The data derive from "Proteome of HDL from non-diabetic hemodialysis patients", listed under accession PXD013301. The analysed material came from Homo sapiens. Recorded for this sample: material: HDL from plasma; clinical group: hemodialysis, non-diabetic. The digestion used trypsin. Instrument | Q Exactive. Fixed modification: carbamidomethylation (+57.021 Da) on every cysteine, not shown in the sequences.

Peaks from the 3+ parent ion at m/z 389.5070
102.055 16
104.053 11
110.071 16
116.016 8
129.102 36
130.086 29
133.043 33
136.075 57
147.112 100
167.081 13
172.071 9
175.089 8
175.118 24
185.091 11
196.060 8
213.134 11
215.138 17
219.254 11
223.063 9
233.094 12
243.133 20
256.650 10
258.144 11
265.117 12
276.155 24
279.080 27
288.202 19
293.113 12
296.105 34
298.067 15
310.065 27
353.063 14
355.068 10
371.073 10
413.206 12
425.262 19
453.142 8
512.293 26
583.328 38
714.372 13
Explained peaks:
175.118 y1 +R
288.202 y2 +L
425.262 y3 +H
213.134 y3++
512.293 y4 +S
256.650 y4++
583.328 y5 +A
714.372 y6 +M
453.142 b3 +CYE
413.206 y7-H2O++
133.043 a1
296.105 a2
265.117 internal YE-CO
293.113 internal YE
102.055 imm E
104.053 imm M
110.071 imm H
136.075 imm Y
Candidate sequences:
1) CYEMASHLR (firm, 99%)
Chemical formula: C48H75N15O15S2
Monoisotopic mass: 1165.5008 Da
Explained intensity: 46%
From protein: Profilin-1 (PFN1, P07737)
Location: 128-136
Protein's organism: Homo sapiens
Observed mass: 1165.499 Da
Order not shown by the fragments: C1-E3